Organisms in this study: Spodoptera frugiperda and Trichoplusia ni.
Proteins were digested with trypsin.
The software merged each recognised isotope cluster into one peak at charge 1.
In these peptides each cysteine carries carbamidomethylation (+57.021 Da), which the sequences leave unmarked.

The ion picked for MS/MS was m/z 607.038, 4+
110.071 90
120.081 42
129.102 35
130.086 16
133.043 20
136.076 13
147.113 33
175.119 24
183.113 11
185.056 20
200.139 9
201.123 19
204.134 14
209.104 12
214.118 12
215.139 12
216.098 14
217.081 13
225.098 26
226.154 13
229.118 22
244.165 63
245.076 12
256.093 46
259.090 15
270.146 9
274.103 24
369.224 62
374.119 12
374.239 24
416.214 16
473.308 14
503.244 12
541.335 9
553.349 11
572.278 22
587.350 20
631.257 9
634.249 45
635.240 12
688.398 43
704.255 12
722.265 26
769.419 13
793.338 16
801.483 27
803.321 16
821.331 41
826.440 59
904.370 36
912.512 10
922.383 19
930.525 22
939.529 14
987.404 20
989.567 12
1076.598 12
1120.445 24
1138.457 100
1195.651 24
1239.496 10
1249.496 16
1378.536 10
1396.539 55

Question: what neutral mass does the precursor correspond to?
The calculation (m/z − 1.00728) × 4 returns 2424.123 Da.

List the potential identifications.
HAEHCSVTTDEEVELTNVNIK
ID confidence: very strong

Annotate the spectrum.
147.113 (y1); 374.239 (y3); 473.308 (y4); 587.350 (y5); 688.398 (y6); 801.483 (y7); 930.525 (y8); 209.104 (b2); 635.240 (b5); 722.265 (b6); 821.331 (b7); 922.383 (b8); 1138.457 (b10); 634.249 (b11++); 1396.539 (b12); 129.102 (y1-H2O); 130.086 (y1-NH3); 912.512 (y8-H2O); 704.255 (b6-H2O); 803.321 (b7-H2O); 904.370 (b8-H2O); 1120.445 (b10-H2O); 1249.496 (b11-H2O); 1378.536 (b12-H2O); 793.338 (a7); 183.113 (internal VT-H2O); 201.123 (internal VT); 214.118 (internal NV); 215.139 (internal LT); 216.098 (internal TN); 217.081 (internal TD); 229.118 (internal EV); 245.076 (internal DE); 259.090 (internal EE); 374.119 (internal DEE); 110.071 (immonium H); 133.043 (immonium C(cam))

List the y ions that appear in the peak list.
y1, y3, y4, y5, y6, y7 and y8.

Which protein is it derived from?
E3 ubiquitin-protein ligase (LOC118264759, A0A2H1VK71, Spodoptera frugiperda), residues 135 to 155.